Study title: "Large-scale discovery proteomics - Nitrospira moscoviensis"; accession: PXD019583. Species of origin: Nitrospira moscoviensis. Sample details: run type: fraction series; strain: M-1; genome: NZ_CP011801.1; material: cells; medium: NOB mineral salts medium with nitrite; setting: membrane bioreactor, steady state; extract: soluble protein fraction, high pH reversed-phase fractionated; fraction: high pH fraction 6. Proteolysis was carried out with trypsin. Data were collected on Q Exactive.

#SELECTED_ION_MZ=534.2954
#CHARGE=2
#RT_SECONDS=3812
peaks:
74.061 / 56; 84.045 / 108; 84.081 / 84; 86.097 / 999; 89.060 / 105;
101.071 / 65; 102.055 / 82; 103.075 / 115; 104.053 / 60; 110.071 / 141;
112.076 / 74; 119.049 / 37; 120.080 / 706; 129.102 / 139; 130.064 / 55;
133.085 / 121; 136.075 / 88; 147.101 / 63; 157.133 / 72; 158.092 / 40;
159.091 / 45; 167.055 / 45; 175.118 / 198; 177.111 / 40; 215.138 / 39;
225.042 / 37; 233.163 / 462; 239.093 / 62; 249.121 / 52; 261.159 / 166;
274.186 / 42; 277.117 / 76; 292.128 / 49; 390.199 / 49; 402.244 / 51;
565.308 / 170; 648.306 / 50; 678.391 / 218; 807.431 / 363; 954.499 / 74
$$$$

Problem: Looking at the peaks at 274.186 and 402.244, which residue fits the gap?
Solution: The difference is 128.058, which corresponds to glutamine (Q), residue mass 128.059.

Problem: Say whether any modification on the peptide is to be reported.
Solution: No reportable modification.

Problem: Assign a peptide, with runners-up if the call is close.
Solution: LFELYQVR
Posterior probability: 99%

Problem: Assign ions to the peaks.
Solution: E-H2O immonium = 84.05, L/I immonium = 86.10, Q immonium = 101.07, E immonium = 102.06, F immonium = 120.08, Y immonium = 136.08, y1-NH3 = 158.09, y1 = 175.12, a2 = 233.16, internal FE-CO = 249.12, b2 = 261.16, y2 = 274.19, internal FE = 277.12, internal YQ = 292.13, b3 = 390.20, y3 = 402.24, y4 = 565.31, y5 = 678.39, y6 = 807.43, y7 = 954.50

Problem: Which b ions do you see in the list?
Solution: b2 and b3.

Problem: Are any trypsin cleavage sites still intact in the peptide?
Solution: No, none.

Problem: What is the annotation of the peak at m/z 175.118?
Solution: For m/z 175.118, the assignment is y1: the last residue (R), charge 1+.

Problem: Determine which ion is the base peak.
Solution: mz=86.097; ion=L/I immonium; description=the immonium ion of leucine or isoleucine